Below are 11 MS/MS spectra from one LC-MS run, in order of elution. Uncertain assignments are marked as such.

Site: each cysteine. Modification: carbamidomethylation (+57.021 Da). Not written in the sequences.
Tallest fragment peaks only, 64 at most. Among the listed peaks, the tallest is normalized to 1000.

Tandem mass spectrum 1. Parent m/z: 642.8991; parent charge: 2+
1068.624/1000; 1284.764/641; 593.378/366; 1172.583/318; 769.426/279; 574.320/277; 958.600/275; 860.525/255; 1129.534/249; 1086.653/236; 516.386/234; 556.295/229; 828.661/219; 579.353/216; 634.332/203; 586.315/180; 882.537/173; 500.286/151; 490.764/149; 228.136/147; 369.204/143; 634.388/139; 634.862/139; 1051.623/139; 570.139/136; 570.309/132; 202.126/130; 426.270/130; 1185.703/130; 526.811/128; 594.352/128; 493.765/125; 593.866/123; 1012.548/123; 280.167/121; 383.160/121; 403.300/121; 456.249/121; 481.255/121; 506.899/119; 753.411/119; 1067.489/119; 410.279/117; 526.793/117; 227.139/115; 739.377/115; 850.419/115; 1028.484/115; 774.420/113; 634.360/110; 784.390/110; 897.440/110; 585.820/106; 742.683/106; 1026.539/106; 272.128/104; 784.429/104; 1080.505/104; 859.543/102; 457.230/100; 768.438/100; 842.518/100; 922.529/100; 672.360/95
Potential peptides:
1. VVQVVEDLKKK (very high, 99%)
Cleavages seen: 6 of 10
Fragment assignments: y9-H2O at 1068.624 | y8 at 958.600 | y9 at 1086.653 | y4 at 516.386 | p-NH3^2+ at 634.388 | b4 at 426.270 | y10 at 1185.703 | y3 at 403.300 | VEDL internal at 457.230

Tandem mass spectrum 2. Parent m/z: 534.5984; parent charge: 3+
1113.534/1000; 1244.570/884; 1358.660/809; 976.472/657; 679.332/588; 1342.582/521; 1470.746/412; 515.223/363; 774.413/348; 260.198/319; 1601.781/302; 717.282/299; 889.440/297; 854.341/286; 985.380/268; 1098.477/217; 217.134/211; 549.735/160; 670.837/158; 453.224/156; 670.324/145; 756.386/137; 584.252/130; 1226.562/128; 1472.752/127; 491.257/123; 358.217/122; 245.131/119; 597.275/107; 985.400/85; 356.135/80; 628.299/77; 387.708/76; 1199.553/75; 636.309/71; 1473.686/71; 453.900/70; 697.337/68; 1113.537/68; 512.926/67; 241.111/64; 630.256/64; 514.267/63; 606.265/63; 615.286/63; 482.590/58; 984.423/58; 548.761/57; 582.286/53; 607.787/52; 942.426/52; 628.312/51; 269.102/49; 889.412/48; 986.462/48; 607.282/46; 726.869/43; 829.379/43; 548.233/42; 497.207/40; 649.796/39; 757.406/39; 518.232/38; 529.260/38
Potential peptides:
1. AEHLHM(ox)LGHQDGLK (very low, 30%)
Fragment assignments: b12 at 1342.582 | y2 at 260.198 | p at 1601.781 | b8^2+ at 453.224

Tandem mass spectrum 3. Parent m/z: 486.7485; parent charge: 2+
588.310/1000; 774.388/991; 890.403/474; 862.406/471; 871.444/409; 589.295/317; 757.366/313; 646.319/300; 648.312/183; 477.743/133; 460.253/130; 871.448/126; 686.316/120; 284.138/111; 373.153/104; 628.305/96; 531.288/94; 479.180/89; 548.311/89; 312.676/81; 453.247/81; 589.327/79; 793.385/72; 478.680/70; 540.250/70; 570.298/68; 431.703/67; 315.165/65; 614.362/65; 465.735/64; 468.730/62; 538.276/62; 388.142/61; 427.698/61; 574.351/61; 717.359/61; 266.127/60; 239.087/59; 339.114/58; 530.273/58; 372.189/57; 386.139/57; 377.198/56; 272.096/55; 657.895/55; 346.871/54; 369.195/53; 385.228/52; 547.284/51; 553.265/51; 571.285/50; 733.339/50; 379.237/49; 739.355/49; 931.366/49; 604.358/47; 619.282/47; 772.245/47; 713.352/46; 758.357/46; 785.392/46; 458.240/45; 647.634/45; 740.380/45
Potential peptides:
1. TPWGEINR (very high, 99%)
Cleavages seen: 4 of 7
Fragment assignments: y5 at 588.310 | y6 at 774.388 | y7 at 871.444 | y6-NH3 at 757.366 | p-H2O^2+ at 477.743 | WGE internal at 373.153 | y4 at 531.288 | y5-H2O at 570.298 | y5-NH3 at 571.285

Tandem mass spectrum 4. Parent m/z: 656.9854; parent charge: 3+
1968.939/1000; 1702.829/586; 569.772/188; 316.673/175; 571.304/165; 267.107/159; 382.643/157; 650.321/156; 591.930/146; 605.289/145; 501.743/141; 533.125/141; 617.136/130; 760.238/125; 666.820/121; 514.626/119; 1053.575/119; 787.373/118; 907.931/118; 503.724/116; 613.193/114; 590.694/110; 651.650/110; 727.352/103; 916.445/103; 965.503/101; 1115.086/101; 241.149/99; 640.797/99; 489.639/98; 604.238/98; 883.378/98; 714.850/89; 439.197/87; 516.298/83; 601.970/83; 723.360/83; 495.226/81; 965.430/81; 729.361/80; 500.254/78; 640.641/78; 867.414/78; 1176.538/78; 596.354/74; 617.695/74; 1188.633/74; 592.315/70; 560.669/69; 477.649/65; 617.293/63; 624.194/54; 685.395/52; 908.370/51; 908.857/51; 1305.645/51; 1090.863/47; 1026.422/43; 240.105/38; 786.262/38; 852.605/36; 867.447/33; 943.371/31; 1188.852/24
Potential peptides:
1. HEAWLVEHYGDEATRR (high, 90%)
Cleavages seen: 7 of 15
Fragment assignments: p at 1968.939 | y14 at 1702.829 | y5^2+ at 316.673 | b2 at 267.107 | b8^2+ at 501.743 | y11^2+ at 666.820 | y7-NH3 at 787.373 | y15-NH3^2+ at 907.931 | y15^2+ at 916.445 | y12-NH3^2+ at 714.850 | y12^2+ at 723.360 | y6-H2O at 729.361 | EAWL internal at 500.254 | y10^2+ at 617.293

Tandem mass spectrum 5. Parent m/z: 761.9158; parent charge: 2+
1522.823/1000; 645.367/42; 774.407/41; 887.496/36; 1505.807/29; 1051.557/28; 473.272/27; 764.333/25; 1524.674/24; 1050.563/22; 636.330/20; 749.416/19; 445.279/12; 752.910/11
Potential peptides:
1. KGSTVYIEGALQTR (high, 90%)
Cleavages seen: 4 of 13
Fragment assignments: p at 1522.823 | y6 at 645.367 | y7 at 774.407 | y8 at 887.496 | y9 iso1 at 1051.557 | b5 at 473.272 | y9 at 1050.563 | b6 at 636.330 | b7 at 749.416 | a5 at 445.279 | p-H2O^2+ at 752.910

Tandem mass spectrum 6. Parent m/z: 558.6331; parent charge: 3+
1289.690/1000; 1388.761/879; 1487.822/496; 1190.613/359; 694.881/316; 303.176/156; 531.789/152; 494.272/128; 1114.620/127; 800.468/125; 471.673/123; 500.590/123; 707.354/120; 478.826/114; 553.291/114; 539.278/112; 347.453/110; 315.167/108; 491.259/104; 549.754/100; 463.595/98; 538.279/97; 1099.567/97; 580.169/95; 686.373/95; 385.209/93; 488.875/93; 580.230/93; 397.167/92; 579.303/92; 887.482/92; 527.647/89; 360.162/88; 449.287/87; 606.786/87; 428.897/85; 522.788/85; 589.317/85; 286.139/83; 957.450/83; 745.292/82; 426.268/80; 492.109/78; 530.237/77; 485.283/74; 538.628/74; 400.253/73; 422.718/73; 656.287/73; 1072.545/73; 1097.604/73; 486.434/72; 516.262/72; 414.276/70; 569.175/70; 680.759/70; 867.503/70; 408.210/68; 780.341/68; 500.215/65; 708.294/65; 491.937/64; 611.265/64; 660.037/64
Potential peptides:
1. ADVVVENFRPGTLEK (high, 90%)
Cleavages seen: 5 of 14
Fragment assignments: y11 at 1289.690 | y12 at 1388.761 | y13 at 1487.822 | y10 at 1190.613 | y12^2+ at 694.881 | y7 at 800.468 | y12-NH3^2+ at 686.373 | b4 at 385.209 | b3 at 286.139

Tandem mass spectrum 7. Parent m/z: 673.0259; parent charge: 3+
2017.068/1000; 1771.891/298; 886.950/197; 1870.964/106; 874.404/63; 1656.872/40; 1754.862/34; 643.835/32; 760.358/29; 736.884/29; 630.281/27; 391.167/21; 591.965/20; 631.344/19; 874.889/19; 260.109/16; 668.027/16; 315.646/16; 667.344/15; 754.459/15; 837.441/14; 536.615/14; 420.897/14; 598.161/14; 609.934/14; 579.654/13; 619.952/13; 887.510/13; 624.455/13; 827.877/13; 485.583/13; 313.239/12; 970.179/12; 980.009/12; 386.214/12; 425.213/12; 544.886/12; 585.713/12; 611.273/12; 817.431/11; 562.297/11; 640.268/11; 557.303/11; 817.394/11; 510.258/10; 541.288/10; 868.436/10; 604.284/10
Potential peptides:
1. RIDGPLHDRPEWLADVK (high, 90%)
Cleavages seen: 6 of 16
Fragment assignments: p at 2017.068 | b15 at 1771.891 | b16 at 1870.964 | b14 at 1656.872 | b15-NH3 at 1754.862 | b11^2+ at 643.835 | b12^2+ at 736.884 | p-NH3^3+ at 667.344 | b7-H2O^2+ at 386.214 | b4-NH3 at 425.213 | y9^2+ at 557.303

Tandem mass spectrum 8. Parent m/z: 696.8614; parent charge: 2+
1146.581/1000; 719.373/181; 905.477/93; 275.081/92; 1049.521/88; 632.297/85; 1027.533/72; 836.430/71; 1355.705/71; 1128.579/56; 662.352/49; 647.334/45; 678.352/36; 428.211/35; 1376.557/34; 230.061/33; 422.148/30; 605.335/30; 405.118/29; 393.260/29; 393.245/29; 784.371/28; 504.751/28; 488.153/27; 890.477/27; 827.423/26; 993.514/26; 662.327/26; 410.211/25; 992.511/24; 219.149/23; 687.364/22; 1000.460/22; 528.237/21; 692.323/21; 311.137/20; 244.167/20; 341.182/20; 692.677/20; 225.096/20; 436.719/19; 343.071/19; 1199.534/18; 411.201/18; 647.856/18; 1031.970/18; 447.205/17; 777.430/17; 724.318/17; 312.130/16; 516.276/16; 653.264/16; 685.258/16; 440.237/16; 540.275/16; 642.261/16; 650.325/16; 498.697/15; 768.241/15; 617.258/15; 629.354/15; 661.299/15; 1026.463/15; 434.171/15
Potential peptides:
1. VFPGSSVGGPDFVK (very high, 99%)
Cleavages seen: 9 of 13
Fragment assignments: y12 at 1146.581 | y7 at 719.373 | y9 at 905.477 | y11 at 1049.521 | y12-H2O at 1128.579 | y6 at 662.352 | y13^2+ at 647.334 | PGSSV internal at 428.211 | y5 at 605.335 | y3 at 393.245 | y10 iso1 at 993.514 | y10 at 992.511 | a2 at 219.149 | b11 at 1000.460

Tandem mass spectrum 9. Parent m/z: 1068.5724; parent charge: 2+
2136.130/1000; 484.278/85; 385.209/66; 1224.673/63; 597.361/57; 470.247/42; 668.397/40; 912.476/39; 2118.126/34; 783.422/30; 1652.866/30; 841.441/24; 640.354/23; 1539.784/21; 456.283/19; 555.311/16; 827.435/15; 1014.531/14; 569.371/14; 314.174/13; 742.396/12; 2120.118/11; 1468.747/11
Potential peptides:
1. ALEAVLADEPLTATTGIGHTR (very high, 99%)
Cleavages seen: 10 of 20
Fragment assignments: p at 2136.130 | b5 at 484.278 | b4 at 385.209 | y12 at 1224.673 | b6 at 597.361 | y4 at 470.247 | b7 at 668.397 | b9 at 912.476 | b8 at 783.422 | y16 at 1652.866 | y6 at 640.354 | y15 at 1539.784 | a5 at 456.283 | y11-H2O^2+ at 555.311 | y10 at 1014.531 | a6 at 569.371 | b3 at 314.174 | y14 at 1468.747

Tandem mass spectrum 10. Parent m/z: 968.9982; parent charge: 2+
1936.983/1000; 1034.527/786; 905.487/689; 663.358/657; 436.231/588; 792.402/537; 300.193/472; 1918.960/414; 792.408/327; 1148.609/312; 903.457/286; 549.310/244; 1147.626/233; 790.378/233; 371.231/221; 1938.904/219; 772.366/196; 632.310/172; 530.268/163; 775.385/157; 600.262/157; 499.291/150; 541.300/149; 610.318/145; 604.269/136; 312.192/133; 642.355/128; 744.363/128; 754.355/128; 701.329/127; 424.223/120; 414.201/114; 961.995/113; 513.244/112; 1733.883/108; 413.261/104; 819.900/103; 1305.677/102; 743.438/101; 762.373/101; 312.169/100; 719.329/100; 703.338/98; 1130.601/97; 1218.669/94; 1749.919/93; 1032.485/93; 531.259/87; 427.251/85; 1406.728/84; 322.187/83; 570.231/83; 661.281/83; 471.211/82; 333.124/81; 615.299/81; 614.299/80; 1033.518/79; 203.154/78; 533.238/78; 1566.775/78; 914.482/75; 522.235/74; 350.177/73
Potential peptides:
1. SVLACTSALELENLNFR (very high, 99%)
Cleavages seen: 13 of 16
Fragment assignments: p at 1936.983 | y8 at 1034.527 | y7 at 905.487 | y5 at 663.358 | y3 at 436.231 | y6 at 792.402 | b3 at 300.193 | b9 at 903.457 | y4 at 549.310 | y9 at 1147.626 | b8 at 790.378 | b4 at 371.231 | b8-H2O at 772.366 | b6 at 632.310 | y6-NH3 at 775.385 | b7-H2O at 701.329 | b5-H2O at 513.244 | y15-NH3 at 1733.883 | y11 at 1305.677 | b7 at 719.329 | y9-NH3 at 1130.601 | y10 at 1218.669 | b10 at 1032.485 | b5 at 531.259 | y12 at 1406.728 | y2 at 322.187 | ACT internal at 333.124 | b6-H2O at 614.299 | y13 at 1566.775

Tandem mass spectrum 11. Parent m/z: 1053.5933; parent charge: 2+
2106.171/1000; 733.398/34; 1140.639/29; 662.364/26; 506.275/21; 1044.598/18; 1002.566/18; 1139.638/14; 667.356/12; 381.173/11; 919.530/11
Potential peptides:
1. AAEVVEILAAHGVIAGVPFSR (high, 90%)
Cleavages seen: 5 of 20
Fragment assignments: p at 2106.171 | y7 at 733.398 | y6 at 662.364 | y4 at 506.275 | p-H2O^2+ at 1044.598 | y10 at 1002.566 | y11 at 1139.638

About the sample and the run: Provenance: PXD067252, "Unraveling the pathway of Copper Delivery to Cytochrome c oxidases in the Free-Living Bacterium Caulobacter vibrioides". Biological source: Caulobacter vibrioides NA1000. Sample details: strain: NA1000; material: whole cells. The protein sample was treated with trypsin for digestion. For these measurements the instrument was timsTOF Pro.